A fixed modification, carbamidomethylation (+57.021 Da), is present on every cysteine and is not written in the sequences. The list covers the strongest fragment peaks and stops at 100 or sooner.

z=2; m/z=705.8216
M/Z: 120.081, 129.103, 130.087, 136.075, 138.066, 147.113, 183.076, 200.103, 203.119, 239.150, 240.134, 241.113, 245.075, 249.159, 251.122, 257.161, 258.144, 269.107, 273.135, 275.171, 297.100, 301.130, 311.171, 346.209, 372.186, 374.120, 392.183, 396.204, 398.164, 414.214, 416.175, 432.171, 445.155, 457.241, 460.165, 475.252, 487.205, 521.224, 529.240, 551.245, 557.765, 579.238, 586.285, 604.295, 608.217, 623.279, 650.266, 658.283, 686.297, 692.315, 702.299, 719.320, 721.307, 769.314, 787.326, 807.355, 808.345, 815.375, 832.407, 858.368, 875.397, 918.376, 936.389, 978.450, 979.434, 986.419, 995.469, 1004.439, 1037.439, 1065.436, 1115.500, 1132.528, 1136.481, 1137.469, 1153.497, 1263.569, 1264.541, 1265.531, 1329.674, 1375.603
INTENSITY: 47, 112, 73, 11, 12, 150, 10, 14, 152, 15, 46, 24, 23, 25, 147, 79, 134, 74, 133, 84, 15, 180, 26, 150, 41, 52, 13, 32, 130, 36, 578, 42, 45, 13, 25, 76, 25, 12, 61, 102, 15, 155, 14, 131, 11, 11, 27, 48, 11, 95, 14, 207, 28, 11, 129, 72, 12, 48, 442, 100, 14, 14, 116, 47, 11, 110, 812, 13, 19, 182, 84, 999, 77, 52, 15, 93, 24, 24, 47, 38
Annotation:
- imm. F, 120.081
- y1-H2O, 129.103
- y1-NH3, 130.087
- imm. Y, 136.075
- y1, 147.113
- int. AQ, 200.103
- int. MH-CO, 241.113
- int. DE, 245.075
- a2, 251.122
- y2-H2O, 257.161
- y2-NH3, 258.144
- int. MH, 269.107
- int. HY-CO, 273.135
- y2, 275.171
- int. HY, 301.130
- y3, 346.209
- int. DEE, 374.120
- int. YID, 392.183
- b3-H2O, 398.164
- int. HYI, 414.214
- b3, 416.175
- int. MHY, 432.171
- int. DEEA, 445.155
- y4-H2O, 457.241
- y4, 475.252
- int. IDEE, 487.205
- int. YIDE, 521.224
- int. HYID, 529.240
- a4, 551.245
- y9-H2O 2+, 557.765
- b4, 579.238
- y5-H2O, 586.285
- y5, 604.295
- y10-H2O 2+, 623.279
- y6-NH3, 702.299
- y6, 719.320
- b6, 807.355
- y7-NH3, 815.375
- y7, 832.407
- b7-H2O, 918.376
- b7, 936.389
- y8-NH3, 978.450
- y8, 995.469
- a8, 1037.439
- b8, 1065.436
- y9-NH3, 1115.500
- y9, 1132.528
- b9, 1136.481
- y10, 1263.569
- b10, 1264.541
Assignment: FMHYIDEEAQK
Confidence: very strong, 99%
Chemical formula: C63H91N15O20S; Error: +0.1 ppm; Share of listed intensity explained: 84%; Bond coverage: 10 of 10; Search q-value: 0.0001; Protein: NADH dehydrogenase [ubiquinone] 1 beta subcomplex subunit 5, mitochondrial (LOC113507635, A0A7E5WZL4); Location: 127-137; Taxon: Trichoplusia ni; Neutral mass: 1409.629 Da

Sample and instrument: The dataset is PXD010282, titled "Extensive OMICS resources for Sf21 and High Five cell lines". The study covers Spodoptera frugiperda and Trichoplusia ni. The sample: strain: High Five; material: cells; extract: tryptic peptides, high pH reversed-phase prefractionated; method: MaxQuant Andromeda peak list, HCD FTMS. The proteins were cleaved with trypsin. These are deconvoluted peaks, so an ion of higher charge, the precursor included, can appear at its 1+ m/z.